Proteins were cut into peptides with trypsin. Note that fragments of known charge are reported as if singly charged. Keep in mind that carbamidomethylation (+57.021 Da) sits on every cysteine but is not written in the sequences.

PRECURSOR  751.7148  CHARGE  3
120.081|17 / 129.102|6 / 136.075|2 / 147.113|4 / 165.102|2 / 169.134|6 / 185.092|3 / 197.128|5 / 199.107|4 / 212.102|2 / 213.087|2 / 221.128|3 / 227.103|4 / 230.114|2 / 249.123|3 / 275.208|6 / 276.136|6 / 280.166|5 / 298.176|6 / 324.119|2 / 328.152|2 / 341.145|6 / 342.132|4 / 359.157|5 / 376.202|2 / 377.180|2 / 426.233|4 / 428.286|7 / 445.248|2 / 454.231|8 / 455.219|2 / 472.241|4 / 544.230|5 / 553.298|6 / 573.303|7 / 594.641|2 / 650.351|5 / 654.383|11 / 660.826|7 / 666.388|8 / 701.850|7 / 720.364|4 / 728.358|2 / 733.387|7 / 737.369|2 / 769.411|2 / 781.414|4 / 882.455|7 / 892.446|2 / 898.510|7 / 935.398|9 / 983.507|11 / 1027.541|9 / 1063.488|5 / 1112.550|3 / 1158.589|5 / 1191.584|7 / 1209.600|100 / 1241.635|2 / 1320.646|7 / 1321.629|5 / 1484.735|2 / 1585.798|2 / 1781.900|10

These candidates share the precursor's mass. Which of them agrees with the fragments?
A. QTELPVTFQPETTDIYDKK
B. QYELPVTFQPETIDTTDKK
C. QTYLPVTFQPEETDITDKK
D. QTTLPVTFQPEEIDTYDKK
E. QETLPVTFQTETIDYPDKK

Selected: A, QTELPVTFQPETTDIYDKK. How many b and y ions does each candidate match? 15 for A, 2 for B, 3 for C, 6 for D and 10 for E.

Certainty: 0.99
Peak annotations: 1209.60 y10, 120.08 immonium F, 983.51 y8, 1781.90 y15, 454.23 b4-H2O, 666.39 y5, 1191.58 y10-H2O, 882.46 y7, 573.30 internal PVTFQ, 660.83 y11-NH3(2+), 1320.65 y11-NH3, 553.30 y4, 276.14 internal FQ, 169.13 internal PV-CO, 275.21 y2, 129.10 y1-H2O, 341.15 b3-H2O, 298.18 internal PVT, 280.17 internal PVT-H2O, 197.13 internal PV, 650.35 b6-H2O, 359.16 b3, 544.23 internal PETTD, 472.24 b4, 342.13 b3-NH3, 227.10 internal PE, 199.11 internal PE-CO, 147.11 y1, 781.41 y6, 1112.55 y9, 249.12 internal TF, 221.13 internal TF-CO, 136.08 immonium Y, 1484.74 y12, 769.41 b7, 230.11 b2, 212.10 b2-H2O, 377.18 internal TFQ, 213.09 b2-NH3, 455.22 b4-NH3, 328.15 internal PET, 445.25 internal PVTF